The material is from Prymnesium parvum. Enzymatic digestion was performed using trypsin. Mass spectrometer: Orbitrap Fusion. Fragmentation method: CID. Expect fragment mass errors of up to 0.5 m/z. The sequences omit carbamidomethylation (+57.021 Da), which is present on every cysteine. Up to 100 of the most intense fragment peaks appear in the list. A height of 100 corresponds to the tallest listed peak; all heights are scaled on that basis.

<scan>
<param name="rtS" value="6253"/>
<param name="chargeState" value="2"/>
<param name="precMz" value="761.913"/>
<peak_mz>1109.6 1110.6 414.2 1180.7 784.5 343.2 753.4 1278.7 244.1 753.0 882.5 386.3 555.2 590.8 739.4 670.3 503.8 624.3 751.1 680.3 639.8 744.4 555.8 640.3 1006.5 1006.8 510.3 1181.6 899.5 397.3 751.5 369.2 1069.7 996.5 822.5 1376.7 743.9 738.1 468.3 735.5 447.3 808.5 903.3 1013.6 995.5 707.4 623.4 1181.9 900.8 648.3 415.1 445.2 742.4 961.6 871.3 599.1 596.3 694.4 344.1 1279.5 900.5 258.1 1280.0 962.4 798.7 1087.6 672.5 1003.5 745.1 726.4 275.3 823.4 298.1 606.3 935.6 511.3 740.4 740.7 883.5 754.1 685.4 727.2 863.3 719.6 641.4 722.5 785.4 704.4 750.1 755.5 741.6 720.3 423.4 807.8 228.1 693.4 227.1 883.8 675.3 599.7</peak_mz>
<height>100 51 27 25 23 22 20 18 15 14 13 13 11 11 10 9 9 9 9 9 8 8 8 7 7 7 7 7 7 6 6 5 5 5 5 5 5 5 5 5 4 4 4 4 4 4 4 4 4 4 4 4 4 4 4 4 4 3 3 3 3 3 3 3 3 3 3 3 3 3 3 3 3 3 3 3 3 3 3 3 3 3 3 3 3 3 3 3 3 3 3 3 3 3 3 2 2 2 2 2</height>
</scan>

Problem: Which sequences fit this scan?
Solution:
#1 WGVAPIDPLEAVQK (0.99)

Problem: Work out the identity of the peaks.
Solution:
275.3  y2
784.5  y7
899.5  y8
1109.6  y10
555.2  y10 2+
1180.7  y11
590.8  y11 2+
244.1  b2
343.2  b3
414.2  b4
511.3  b5
624.3  b6
739.4  b7
1376.7  b13
670.3  y6-NH3
882.5  y8-NH3
606.3  b6-H2O
386.3  a4
596.3  a6
753.0  p-H2O 2+
415.1  b4 iso1
740.4  b7 iso1
785.4  y7 iso1
883.5  y8-NH3 iso1
900.5  y8 iso1
1110.6  y10 iso1
1181.6  y11 iso1

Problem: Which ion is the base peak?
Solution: The ion y10 accounts for m/z 1109.6: the last 10 residues (PIDPLEAVQK), charge 1+.

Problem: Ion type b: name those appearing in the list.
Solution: b2, b3, b4, b5, b6, b7 and b13.

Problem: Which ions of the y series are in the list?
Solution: y2, y7, y8, y10 and y11.

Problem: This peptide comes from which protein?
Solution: Uncharacterized protein (AB1Y20_003450, A0AB34JE82), residues 128 to 141.